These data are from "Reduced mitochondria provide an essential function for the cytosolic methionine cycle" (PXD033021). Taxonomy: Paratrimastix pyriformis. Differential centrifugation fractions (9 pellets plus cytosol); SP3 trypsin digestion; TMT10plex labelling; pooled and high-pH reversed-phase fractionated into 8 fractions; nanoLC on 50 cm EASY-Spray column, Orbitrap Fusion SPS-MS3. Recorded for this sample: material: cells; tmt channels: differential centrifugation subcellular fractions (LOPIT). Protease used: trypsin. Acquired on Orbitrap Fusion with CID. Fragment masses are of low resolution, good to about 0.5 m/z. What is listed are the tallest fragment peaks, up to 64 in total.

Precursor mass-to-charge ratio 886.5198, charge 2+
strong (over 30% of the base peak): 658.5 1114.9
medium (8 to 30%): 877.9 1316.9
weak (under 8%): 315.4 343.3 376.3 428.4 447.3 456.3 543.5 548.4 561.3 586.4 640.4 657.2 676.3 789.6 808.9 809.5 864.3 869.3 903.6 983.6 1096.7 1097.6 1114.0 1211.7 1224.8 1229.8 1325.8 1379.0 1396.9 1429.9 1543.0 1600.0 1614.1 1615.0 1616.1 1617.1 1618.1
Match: (+229.16)-LLSDPNNLQTAK(+229.16)
Confidence in the match: almost certain
Modifications: a TMT 6/10/11-plex tag on the N-terminus and a TMT 6/10/11-plex tag on K12; Explained intensity: 84%; Bonds covered: 9 of 11; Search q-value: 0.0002; Protein: methionine--tRNA ligase (PAPYR_783, A0ABQ8UUG6); Protein's organism: Paratrimastix pyriformis; Residues the ladder does not order: P5-N6, L8-Q9
Ion assignments: y8 (1114.9), b4 (658.5), prec-18^2 (877.9), y10 (1316.9), y3 (548.4), b1 (343.3), b2 (456.3), y11 (1429.9), y9 (1229.8), y1 (376.3), b3 (543.5), b9 (1224.8), y5 (789.6), y2 (447.3), b7 (983.6), b4-18 (640.4), b11 (1396.9), a1 (315.4), y6 (903.6), b10 (1325.8), y9-18 (1211.7)